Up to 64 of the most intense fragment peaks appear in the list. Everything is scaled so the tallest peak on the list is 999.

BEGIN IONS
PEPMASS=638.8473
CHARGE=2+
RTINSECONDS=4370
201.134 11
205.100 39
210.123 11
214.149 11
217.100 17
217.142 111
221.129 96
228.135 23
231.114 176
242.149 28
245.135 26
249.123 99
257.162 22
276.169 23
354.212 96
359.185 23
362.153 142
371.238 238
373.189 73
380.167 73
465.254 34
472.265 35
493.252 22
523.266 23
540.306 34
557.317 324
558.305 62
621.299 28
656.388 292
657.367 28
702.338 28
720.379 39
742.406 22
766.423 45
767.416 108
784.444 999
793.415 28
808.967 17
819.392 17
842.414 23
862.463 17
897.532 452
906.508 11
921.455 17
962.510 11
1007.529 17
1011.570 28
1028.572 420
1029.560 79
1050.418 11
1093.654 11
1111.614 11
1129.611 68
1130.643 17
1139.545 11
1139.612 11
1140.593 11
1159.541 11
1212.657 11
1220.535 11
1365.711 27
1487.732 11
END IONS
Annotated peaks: 221.129 a2+, 228.135 internal QV, 231.114 b2-H2O+, 242.149 internal IQ, 249.123 b2+, 257.162 y2-NH3+, 354.212 y3-NH3+, 362.153 b3-H2O+, 371.238 y3+, 373.189 internal MIQ, 380.167 b3+, 465.254 a4+, 493.252 b4+, 557.317 y4+, 621.299 b5+, 656.388 y5+, 720.379 b6+, 767.416 y6-NH3+, 784.444 y6+, 897.532 y7+, 1028.572 y8+, 1111.614 y9-H2O+, 1129.611 y9+
First choice: FTMIQVWPVR
Assignment confidence: very high
Chemical formula: C61H93N15O13S; Monoisotopic mass: 1275.6798 Da; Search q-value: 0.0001; Neutral mass: 1275.680 Da; Residues whose order the peaks leave open: P8-R10

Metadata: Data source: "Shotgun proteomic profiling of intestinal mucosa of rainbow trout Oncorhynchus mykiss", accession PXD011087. Sample origin: Oncorhynchus mykiss. Recorded for this sample: material: posterior intestinal mucosa; treatment: Yersinia ruckeri biotype 1 (CSF007-82) bath exposure; time: 3 days post exposure; extract: FASP tryptic digest. Proteins were digested with trypsin. Instrument | TripleTOF 5600.